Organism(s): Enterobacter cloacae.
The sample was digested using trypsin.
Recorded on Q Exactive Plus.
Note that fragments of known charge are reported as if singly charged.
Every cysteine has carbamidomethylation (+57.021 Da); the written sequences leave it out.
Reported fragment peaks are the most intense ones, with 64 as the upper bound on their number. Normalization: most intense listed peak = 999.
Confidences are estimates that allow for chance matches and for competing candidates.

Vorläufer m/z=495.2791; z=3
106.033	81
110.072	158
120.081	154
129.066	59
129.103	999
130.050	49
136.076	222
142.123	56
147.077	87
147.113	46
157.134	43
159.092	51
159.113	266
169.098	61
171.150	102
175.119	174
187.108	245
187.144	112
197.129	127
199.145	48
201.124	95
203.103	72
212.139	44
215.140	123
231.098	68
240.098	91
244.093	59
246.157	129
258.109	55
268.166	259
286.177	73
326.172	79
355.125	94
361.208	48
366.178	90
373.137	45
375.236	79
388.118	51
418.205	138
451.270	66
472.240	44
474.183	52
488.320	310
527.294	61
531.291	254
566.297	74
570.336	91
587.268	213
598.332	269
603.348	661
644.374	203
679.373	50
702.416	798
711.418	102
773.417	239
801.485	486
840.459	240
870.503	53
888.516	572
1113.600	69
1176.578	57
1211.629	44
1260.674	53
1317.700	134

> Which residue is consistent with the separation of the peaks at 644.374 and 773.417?
A residue mass of 129.043, that of glutamate (E), matches the observed gap of 129.043.

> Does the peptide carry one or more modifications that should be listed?
None.

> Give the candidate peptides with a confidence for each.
{"ERLQALEIINER": "very high, 99%"}

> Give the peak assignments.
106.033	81 [unassigned]
110.072	158 [unassigned]
120.081	154 [unassigned]
129.066	59 [unassigned]
129.103	999 [unassigned]
130.050	49 [unassigned]
136.076	222 [unassigned]
142.123	56 [unassigned]
147.077	87 [unassigned]
147.113	46 [unassigned]
157.134	43 [unassigned]
159.092	51 [unassigned]
159.113	266 [unassigned]
169.098	61 [unassigned]
171.150	102 [unassigned]
175.119	174 [y1]
187.108	245 [unassigned]
187.144	112 [unassigned]
197.129	127 [unassigned]
199.145	48 [unassigned]
201.124	95 [unassigned]
203.103	72 [unassigned]
212.139	44 [unassigned]
215.140	123 [unassigned]
231.098	68 [unassigned]
240.098	91 [unassigned]
244.093	59 [unassigned]
246.157	129 [unassigned]
258.109	55 [unassigned]
268.166	259 [unassigned]
286.177	73 [unassigned]
326.172	79 [unassigned]
355.125	94 [unassigned]
361.208	48 [unassigned]
366.178	90 [unassigned]
373.137	45 [unassigned]
375.236	79 [unassigned]
388.118	51 [unassigned]
418.205	138 [y3]
451.270	66 [unassigned]
472.240	44 [unassigned]
474.183	52 [unassigned]
488.320	310 [unassigned]
527.294	61 [b4]
531.291	254 [y4]
566.297	74 [unassigned]
570.336	91 [a5]
587.268	213 [unassigned]
598.332	269 [b5]
603.348	661 [unassigned]
644.374	203 [y5]
679.373	50 [unassigned]
702.416	798 [unassigned]
711.418	102 [b6]
773.417	239 [y6]
801.485	486 [unassigned]
840.459	240 [b7]
870.503	53 [unassigned]
888.516	572 [unassigned]
1113.600	69 [unassigned]
1176.578	57 [unassigned]
1211.629	44 [unassigned]
1260.674	53 [unassigned]
1317.700	134 [unassigned]

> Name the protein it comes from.
Flagellar motor switch protein FliM (DP202_17055, A0A330G6R8), residues 49 to 60; number of other genes with the same peptide: 4.